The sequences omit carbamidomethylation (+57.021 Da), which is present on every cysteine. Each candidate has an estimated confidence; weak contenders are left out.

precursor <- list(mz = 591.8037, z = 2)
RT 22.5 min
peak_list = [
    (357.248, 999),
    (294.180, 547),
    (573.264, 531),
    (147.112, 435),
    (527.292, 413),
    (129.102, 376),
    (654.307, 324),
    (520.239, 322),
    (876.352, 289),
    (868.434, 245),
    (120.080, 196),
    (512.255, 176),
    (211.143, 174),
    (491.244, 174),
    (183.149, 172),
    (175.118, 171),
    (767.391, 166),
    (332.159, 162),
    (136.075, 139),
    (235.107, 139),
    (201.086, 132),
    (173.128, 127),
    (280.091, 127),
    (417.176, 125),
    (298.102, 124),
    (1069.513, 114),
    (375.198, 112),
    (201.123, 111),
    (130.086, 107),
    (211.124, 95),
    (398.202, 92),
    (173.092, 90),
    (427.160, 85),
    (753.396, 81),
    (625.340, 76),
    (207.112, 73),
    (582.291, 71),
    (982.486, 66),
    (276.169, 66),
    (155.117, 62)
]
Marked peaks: 147.112 (y1), 491.244 (y4), 654.307 (y5), 767.391 (y6), 868.434 (y7), 982.486 (y8), 1069.513 (y9), 201.123 (b2), 129.102 (y1-H2O), 130.086 (y1-NH3), 375.198 (y6-H2O²⁺), 398.202 (b4-H2O), 173.128 (a2), 136.075 (Y immonium)
Proposed sequence: LSNTIYSQEK 0.99
Theoretical neutral mass: 1181.5928 Da
Backbone bonds with an ion: 7 of 9
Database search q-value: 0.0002
Precursor neutral mass: 1181.593 Da

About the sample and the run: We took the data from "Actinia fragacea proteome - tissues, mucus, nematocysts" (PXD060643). Sample organism: Actinia fragacea. The enzyme used for digestion was trypsin. Data were collected on Q Exactive HF.